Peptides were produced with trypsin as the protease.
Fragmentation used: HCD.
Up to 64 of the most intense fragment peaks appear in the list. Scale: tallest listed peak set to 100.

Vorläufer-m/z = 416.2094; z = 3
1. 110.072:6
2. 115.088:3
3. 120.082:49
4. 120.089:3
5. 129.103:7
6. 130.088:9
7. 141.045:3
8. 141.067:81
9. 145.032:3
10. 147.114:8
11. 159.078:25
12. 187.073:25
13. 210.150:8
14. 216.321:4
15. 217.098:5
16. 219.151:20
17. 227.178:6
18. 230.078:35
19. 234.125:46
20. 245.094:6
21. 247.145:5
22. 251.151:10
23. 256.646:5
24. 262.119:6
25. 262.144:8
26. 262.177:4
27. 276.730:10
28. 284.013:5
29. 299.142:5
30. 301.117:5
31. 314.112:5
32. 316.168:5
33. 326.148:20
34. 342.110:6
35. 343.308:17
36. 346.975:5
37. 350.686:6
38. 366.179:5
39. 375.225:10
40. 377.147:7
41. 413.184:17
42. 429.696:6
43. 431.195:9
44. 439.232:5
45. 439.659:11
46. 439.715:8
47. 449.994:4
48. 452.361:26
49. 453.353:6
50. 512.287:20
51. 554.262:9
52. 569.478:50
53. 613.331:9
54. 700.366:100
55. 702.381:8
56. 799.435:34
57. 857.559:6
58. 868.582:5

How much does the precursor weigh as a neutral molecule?
1245.606 Da, found by subtracting 1.00728 from the m/z and multiplying the difference by 3.

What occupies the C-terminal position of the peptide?
The residue is lysine (K).

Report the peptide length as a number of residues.
A total of 11 residues.

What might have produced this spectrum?
ADNFVSTHLDK
Certainty: very strong, 99%

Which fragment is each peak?
147.11	y1
262.14	y2
375.23	y3
512.29	y4
256.65	y4++
613.33	y5
700.37	y6
350.69	y6++
799.44	y7
187.07	b2
301.12	b3
129.10	y1-H2O
130.09	y1-NH3
159.08	a2
326.15	internal-STH
366.18	internal-HLD
377.15	internal-DNF
439.23	internal-STHL
110.07	immonium H
120.08	immonium F

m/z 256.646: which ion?
m/z 256.646 is due to y4++, that is, the last 4 residues (HLDK), charge 2+.

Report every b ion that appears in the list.
b2 and b3.

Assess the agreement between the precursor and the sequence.
The calculated m/z is 416.2069, so the error is +5.9 ppm.

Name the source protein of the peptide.
Biorientation of chromosomes in cell division protein 1-like 2 (BOD1L2, Q8IYS8), residues 76 to 86.